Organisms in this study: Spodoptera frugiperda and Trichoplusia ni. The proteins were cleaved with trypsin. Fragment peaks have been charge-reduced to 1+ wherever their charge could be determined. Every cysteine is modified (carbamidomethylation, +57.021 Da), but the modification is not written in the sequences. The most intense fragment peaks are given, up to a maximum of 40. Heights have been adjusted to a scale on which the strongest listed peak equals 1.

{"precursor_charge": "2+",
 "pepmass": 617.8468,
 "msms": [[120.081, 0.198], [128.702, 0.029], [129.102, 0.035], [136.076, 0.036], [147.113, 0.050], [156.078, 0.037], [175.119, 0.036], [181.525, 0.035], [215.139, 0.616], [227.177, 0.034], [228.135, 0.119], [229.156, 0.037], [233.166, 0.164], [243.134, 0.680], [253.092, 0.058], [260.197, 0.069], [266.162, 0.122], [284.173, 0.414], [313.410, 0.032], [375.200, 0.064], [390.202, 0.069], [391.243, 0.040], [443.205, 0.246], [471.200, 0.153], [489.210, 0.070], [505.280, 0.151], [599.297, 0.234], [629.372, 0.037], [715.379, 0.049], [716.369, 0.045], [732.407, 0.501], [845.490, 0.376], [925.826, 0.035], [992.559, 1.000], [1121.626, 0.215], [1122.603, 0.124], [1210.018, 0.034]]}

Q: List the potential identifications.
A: IEFLNLNMLK
Probability correct: 99%

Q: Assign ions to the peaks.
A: immonium F 120.081, y1-H2O 129.102, y1 147.113, a2 215.139, LN internal 228.135, b2 243.134, y2 260.197, FLN internal 375.200, b3 390.202, y4 505.280, y6-NH3 715.379, y6 732.407, y7 845.490, y8 992.559

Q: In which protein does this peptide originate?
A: Uncharacterized protein LOC113495654 isoform X1 (LOC113495654, A0A7E5VQ58, Trichoplusia ni), residues 78 to 87.